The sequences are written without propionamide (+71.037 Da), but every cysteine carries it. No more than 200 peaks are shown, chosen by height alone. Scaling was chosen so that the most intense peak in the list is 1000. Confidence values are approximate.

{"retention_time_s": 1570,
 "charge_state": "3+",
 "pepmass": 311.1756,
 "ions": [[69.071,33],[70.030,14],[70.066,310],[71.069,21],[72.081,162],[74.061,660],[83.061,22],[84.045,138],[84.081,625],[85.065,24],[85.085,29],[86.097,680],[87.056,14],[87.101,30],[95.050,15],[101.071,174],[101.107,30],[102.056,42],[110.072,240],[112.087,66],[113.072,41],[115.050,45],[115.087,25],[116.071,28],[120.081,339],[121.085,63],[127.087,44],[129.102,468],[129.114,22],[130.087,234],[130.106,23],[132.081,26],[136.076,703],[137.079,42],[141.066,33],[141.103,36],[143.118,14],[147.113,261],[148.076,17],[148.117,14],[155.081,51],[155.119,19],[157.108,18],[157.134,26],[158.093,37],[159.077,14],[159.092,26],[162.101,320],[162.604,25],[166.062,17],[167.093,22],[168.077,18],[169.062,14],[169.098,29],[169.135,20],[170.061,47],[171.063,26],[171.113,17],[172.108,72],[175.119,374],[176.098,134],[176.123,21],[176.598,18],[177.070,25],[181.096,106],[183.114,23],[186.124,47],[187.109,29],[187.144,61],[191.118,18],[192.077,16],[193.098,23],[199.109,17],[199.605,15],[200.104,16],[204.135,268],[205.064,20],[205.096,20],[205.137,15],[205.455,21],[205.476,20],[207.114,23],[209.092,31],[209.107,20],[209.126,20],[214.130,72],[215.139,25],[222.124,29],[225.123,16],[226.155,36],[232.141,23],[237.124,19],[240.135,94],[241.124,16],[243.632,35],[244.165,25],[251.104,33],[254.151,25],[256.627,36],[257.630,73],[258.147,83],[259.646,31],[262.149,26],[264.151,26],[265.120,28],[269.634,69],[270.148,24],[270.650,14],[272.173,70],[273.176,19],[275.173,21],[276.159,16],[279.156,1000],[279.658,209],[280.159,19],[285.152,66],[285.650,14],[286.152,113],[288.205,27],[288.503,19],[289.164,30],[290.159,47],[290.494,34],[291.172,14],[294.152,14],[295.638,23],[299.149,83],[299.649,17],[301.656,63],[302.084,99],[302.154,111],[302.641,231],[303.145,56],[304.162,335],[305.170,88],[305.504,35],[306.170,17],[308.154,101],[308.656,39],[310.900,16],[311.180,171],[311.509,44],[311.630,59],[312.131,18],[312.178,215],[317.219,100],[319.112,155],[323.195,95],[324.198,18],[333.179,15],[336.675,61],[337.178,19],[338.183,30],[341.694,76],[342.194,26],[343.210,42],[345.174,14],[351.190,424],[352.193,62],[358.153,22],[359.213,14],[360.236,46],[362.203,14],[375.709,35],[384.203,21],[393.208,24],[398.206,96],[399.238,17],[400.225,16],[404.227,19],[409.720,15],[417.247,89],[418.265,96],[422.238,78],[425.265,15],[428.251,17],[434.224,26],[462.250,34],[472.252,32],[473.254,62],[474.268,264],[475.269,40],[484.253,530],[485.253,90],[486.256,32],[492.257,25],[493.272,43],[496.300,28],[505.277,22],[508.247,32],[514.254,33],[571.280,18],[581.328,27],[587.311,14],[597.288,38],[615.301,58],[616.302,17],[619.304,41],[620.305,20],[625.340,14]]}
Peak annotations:
y1 +K 147.113
y1++ 74.061
y2 +G 204.135
y3 +I 317.219
y4 +T 418.265
y5 +Y 581.328
y5++ 291.172
y6+++ +H 240.135
b2 +RG 214.130
b3 +H 351.190
b3++ 176.098
b4 +Y 514.254
b4++ 257.630
b5 +T 615.301
b5++ 308.154
b7++ +IG 393.208
y1-H2O 129.102
y1-NH3 130.087
y2-H2O 186.124
y2-NH3 187.109
b3-H2O 333.179
b3-H2O++ 167.093
b5-H2O 597.288
b5-H2O++ 299.149
b7-H2O++ 384.203
a1 129.114
a3 323.195
a4 486.256
precursor-H2O+++ 305.170
internal GHY 358.153
imm K-NH3 84.081
imm L/I 86.097
imm K 101.107
imm H 110.072
imm R-NH3 112.087
imm Y 136.076
imm K-NH3 isotope 85.085
imm L/I isotope 87.101
y1-H2O isotope 130.106
imm Y isotope 137.079
y1 isotope 148.117
b3++ isotope 176.598
y2 isotope 205.137
b5-H2O++ isotope 299.649
precursor-H2O+++ isotope 305.504
b5++ isotope 308.656
a3 isotope 324.198
b3 isotope 352.193
b5 isotope 616.302
Putative IDs: {"RGHYTIGK": "99%"}
Molecular formula: C41H66N14O11 | Calculated mass: 930.5035 Da | Precursor mass error: +1.5 ppm | Cleavages seen: 6 of 7 | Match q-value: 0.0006 | Precursor neutral mass: 930.505 Da | Peptide ends: one end was not made by the enzyme

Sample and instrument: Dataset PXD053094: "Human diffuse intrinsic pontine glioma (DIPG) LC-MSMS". Sample origin: Homo sapiens. Sample conditions: material: anti-Flag immunoprecipitate from whole-cell lysate; extract: Flag affinity pull-down, SDS-PAGE gel bands. Proteolysis: trypsin. Fragmentation by HCD; spectra measured on Q Exactive HF.